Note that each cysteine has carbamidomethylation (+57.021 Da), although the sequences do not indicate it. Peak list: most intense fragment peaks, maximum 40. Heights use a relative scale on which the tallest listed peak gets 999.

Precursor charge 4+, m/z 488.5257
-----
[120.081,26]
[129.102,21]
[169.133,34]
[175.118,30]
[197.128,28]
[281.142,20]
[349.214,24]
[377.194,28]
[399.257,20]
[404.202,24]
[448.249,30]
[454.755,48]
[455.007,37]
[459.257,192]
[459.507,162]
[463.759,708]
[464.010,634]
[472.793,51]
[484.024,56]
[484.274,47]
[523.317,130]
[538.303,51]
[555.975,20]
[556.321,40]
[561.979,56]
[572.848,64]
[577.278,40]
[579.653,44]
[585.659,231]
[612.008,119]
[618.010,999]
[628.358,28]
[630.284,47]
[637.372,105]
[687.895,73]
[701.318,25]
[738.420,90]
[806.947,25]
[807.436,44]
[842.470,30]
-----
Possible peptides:
  VPAAHTTEVTFLKPQRR (confidence 0.99)
Mods: none | Formula: C87H143N27O24 | Calculated mass: 1950.0799 Da | Precursor error: -3.2 ppm | Share of listed intensity explained: 80% | Backbone bonds with an ion: 12 of 16 | Protein's organism: Homo sapiens | Residues the ladder does not order: L12-R16
Fragment annotation:
immonium F	120.081
a2	169.133
y1	175.118
b2	197.128
y8^3+	349.214
internal-PAAH	377.194
y6^2+	399.257
b8^2+	404.202
y16^4+	463.759
y16^4+ iso1	464.010
y7^2+	472.793
prec-H2O^4+	484.024
prec-NH3^4+	484.274
y8^2+	523.317
y13^3+	538.303
y14^3+	561.979
y9^2+	572.848
y15^3+	585.659
y16^3+	618.010
y10^2+	637.372
y11^2+	687.895
y12^2+	738.420
y13^2+	806.947
y14^2+	842.470

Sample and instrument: The sample under study is from Homo sapiens. Proteins were cut into peptides with trypsin. Acquired with HCD fragmentation.